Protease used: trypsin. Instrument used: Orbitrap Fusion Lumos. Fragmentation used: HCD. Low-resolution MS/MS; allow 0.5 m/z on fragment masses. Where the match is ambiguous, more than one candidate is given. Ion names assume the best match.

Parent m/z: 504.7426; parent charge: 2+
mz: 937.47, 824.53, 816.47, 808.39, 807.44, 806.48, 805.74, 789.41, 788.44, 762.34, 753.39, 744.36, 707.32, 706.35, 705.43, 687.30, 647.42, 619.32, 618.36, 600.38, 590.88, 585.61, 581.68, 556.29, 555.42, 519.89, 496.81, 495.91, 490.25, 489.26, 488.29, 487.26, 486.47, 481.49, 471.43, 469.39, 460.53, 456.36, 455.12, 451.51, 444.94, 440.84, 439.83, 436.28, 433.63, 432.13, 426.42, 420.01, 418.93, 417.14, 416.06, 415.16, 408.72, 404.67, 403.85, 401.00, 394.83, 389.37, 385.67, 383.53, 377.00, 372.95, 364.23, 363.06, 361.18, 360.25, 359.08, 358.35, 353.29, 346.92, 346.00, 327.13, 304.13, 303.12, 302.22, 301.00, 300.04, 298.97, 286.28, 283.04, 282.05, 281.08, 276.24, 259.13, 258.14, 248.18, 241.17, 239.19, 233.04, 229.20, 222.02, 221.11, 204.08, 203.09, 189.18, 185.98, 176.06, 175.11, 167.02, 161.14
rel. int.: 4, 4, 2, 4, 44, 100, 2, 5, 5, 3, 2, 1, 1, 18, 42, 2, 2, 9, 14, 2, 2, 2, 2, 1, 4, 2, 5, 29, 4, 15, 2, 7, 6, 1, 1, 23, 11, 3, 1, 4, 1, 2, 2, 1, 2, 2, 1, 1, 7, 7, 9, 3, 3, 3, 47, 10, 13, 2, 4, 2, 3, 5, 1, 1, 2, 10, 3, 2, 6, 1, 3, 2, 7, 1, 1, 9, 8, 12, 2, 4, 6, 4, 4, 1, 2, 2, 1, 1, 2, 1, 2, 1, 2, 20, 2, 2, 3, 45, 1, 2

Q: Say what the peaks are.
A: y_3 +GKR = 360.25, y_4 +E = 489.26, y_5 +E = 618.36, y_6 +S = 705.43, y_6 2+ = 353.29, y_7 +T = 806.48, y_7 2+ = 403.85, y_8 +M = 937.47, y_8 2+ = 469.39, b_2 +AM = 203.09, b_3 +T = 304.13, y_6-H2O = 687.30, y_7-H2O = 788.44, y_7-H2O 2+ = 394.83, b_8-H2O = 816.47, a_3 = 276.24, y_1 or a_2 = 175.11, precursor-H2O 2+ = 495.91, y_3 isotope = 361.18, y_4 isotope = 490.25, y_7 isotope = 807.44

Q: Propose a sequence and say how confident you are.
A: AMTSEEGKR
Certainty: firm

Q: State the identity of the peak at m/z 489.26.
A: The signal at m/z 489.26 is annotated y_4: the last 4 residues (EGKR), charge 1+.